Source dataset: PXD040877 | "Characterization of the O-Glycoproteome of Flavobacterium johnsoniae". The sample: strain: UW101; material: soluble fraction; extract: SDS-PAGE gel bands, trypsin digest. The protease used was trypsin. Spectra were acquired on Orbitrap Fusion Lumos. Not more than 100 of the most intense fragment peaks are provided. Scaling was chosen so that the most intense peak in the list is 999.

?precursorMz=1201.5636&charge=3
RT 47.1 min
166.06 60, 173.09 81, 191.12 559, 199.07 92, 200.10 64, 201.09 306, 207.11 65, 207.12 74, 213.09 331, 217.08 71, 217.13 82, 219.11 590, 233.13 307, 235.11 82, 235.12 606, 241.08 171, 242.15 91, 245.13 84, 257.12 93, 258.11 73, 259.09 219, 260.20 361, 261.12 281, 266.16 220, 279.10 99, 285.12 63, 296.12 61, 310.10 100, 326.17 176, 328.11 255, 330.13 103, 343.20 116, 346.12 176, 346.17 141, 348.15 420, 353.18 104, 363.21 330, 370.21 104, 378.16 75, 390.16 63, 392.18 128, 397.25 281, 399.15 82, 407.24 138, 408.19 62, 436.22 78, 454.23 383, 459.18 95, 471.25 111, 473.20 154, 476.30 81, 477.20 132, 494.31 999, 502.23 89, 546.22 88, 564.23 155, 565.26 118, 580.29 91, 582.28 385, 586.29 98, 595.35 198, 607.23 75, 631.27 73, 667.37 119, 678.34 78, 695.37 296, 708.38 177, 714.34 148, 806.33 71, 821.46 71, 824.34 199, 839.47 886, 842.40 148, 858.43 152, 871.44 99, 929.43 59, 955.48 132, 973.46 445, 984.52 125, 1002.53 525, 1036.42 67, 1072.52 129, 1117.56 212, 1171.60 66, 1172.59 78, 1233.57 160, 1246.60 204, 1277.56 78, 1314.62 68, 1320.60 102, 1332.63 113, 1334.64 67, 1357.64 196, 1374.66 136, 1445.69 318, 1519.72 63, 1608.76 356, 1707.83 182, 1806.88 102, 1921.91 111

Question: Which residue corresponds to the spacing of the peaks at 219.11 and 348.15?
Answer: They sit 129.04 apart, and that matches glutamate (E) (residue mass 129.04).

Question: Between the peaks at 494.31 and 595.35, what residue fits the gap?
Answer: Gap: 101.04 | Match: threonine (T) | Residue mass: 101.05

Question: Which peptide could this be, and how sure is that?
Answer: FAEESPYPDLQQLYDVVYAQEDYPFTPHKL (prob. 99%)

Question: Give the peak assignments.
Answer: int. AE-CO 173.09, a2 191.12, int. ES-H2O 199.07, int. AQ 200.10, int. AE 201.09, int. YA-CO 207.11, int. PH-CO 207.12, int. PD 213.09, int. ES 217.08, int. PF-CO 217.13, b2 219.11, int. PY-CO 233.13, int. YA 235.11, int. PH 235.12, int. EE-H2O 241.08, int. LQ 242.15, int. PF 245.13, int. QQ 257.12, int. QE 258.11, int. EE 259.09, y2 260.20, int. PY 261.12, int. HK 266.16, int. YD 279.10, int. PDL 326.17, int. EES-H2O 328.11, int. AEE 330.13, int. EES 346.12, int. PFT 346.17, b3 348.15, int. PHK 363.21, int. LQQ 370.21, int. YDV 378.16, int. LYD 392.18, y3 397.25, int. YPF 408.19, int. PDLQ 454.23, b4-H2O 459.18, int. PYPD 473.20, y4-H2O 476.30, b4 477.20, y4 494.31, b5-H2O 546.22, b5 564.23, int. PFTPH 580.29, int. PDLQQ 582.28, int. PYPDL 586.29, y5 595.35, int. PDLQQL 695.37, int. PFTPHK 708.38, y12-H2O^2 714.34, b7-H2O 806.33, y7-H2O 821.46, b7 824.34, y7 839.47, y8-H2O 984.52, y8 1002.53, b9 1036.42, y9 1117.56, y10 1246.60, b11 1277.56, y22-H2O^2 1332.63, y11-NH3 1357.64, y11 1374.66, y12 1445.69, y13 1608.76, y14 1707.83, y15 1806.88, y16 1921.91